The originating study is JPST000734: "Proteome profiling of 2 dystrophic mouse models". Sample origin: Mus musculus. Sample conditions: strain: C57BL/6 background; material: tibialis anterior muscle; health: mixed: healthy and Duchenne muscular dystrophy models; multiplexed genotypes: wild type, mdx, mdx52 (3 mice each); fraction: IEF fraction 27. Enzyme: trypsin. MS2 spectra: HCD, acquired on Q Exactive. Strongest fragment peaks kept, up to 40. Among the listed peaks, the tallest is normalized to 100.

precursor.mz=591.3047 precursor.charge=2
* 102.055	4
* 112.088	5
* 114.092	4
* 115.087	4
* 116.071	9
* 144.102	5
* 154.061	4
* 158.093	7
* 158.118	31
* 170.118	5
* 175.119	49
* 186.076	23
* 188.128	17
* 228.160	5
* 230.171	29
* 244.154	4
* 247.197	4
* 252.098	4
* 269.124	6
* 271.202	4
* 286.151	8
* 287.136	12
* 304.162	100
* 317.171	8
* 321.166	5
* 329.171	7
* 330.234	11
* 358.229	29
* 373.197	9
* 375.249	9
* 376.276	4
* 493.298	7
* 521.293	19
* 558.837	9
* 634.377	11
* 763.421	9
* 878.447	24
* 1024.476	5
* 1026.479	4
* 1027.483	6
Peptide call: (+229.16)-QYLEDER (0.99)
Formula: C48[13C]4H81N12[15N]O18 | Theoretical neutral mass: 1180.5927 Da | Error: +1.8 ppm | Explained intensity: 62% | Bonds covered: 6 of 6 | Source protein: CUE domain-containing protein 1 (Cuedc1, Q8R3V6) | Residues: 231-237 | Observed mass: 1180.595 Da | Order taken from the database: none
Matched peaks:
175.12 → y1
304.16 → y2
358.23 → b1
521.29 → b2
634.38 → b3
763.42 → b4
878.45 → b5
158.09 → y1-NH3
286.15 → y2-H2O
287.14 → y2-NH3
330.23 → a1
493.30 → a2
102.06 → immonium E
112.09 → immonium R-NH3
230.17 → tag ion